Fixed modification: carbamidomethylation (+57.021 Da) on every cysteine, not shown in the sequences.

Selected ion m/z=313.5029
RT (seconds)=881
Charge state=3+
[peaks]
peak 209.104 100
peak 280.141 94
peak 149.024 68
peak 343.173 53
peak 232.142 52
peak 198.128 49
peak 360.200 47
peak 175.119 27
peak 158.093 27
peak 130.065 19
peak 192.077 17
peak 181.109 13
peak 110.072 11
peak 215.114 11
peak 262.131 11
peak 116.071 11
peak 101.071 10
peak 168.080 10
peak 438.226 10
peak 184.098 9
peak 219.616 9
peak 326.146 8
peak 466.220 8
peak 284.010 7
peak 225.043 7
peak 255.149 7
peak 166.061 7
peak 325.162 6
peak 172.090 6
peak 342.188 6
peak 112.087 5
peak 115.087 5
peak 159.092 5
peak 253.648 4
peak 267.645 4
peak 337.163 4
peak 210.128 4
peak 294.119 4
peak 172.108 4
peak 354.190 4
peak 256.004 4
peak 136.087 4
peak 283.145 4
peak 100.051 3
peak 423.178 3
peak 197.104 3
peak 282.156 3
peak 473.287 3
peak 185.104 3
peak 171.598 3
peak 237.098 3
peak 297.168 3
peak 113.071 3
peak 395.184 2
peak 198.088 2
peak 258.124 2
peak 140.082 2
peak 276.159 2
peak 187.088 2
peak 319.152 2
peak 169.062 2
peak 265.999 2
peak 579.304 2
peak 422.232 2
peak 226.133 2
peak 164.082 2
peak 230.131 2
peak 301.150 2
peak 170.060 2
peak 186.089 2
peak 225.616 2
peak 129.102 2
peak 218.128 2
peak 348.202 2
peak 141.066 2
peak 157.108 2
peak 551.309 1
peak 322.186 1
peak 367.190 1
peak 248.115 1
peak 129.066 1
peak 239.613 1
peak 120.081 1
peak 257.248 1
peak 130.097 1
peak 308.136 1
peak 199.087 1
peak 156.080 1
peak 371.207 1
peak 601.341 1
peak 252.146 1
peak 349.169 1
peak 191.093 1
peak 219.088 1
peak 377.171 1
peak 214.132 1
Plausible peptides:
#1 AHAWLQGR (very strong, 99%)
PTMs: none
Chemical formula: C42H63N15O10
Monoisotopic mass: 937.4882 Da
Intensity explained: 60%
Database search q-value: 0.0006
Organism: Vibrio cholerae
Precursor neutral mass: 937.487 Da
Stretches of unproven order: A1-H2
Identified fragments: 101.071 -> immonium Q, 110.072 -> immonium H, 112.087 -> immonium R-NH3, 157.108 -> y1-H2O, 158.093 -> y1-NH3, 159.092 -> immonium W, 172.090 -> y3-NH3^2, 175.119 -> y1, 181.109 -> a2, 186.089 -> int. QG, 191.093 -> b2-H2O, 209.104 -> b2, 214.132 -> y2-H2O, 215.114 -> y2-NH3, 230.131 -> int. AW-CO, 232.142 -> y2, 252.146 -> a3, 258.124 -> int. AW, 262.131 -> b3-H2O, 280.141 -> b3, 342.188 -> y3-H2O, 343.173 -> y3-NH3, 354.190 -> b6^2, 360.200 -> y3, 371.207 -> int. AWL, 395.184 -> int. HAW, 438.226 -> a4, 466.220 -> b4, 473.287 -> y4, 551.309 -> a5, 579.304 -> b5

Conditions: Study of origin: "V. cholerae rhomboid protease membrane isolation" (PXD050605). Species: Vibrio cholerae O1 biovar El Tor str. N16961. Membrane fractions of Vibrio cholerae wild type, a glpG deletion mutant and an rssP insertion mutant were compared by label-free proteomics. The aim was to find proteins that need the rhomboid proteases GlpG or RssP for membrane localization. Enzyme: trypsin. The data come from Orbitrap Fusion Lumos.